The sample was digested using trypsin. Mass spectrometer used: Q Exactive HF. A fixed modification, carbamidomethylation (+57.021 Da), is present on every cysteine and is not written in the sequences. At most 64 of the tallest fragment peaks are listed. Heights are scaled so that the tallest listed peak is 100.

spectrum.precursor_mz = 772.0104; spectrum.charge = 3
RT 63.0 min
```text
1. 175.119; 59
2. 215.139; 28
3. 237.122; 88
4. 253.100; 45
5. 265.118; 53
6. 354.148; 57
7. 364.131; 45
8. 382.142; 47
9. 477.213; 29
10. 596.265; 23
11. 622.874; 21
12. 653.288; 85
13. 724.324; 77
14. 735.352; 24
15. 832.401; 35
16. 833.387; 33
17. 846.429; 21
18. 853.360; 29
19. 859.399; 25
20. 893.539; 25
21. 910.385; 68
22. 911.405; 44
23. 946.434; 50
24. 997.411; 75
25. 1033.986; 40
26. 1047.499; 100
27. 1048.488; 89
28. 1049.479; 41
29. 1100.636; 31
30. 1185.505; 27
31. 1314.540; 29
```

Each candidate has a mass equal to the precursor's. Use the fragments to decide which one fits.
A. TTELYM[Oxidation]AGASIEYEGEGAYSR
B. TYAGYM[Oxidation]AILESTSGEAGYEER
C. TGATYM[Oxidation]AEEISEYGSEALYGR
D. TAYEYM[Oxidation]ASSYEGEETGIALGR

B = TYAGYM[Oxidation]AILESTSGEAGYEER. The counts of b and y ions that match are 1 for A, 10 for B, 1 for C and 1 for D.

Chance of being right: 99%
Ion assignments: y1 175.119 | y4 596.265 | y5 653.288 | y6 724.324 | y7 853.360 | y8 910.385 | y9 997.411 | y11 1185.505 | y12 1314.540 | b2 265.118 | y6-NH3++ 354.148 | a2 237.122 | int. YM[Oxidation]A 382.142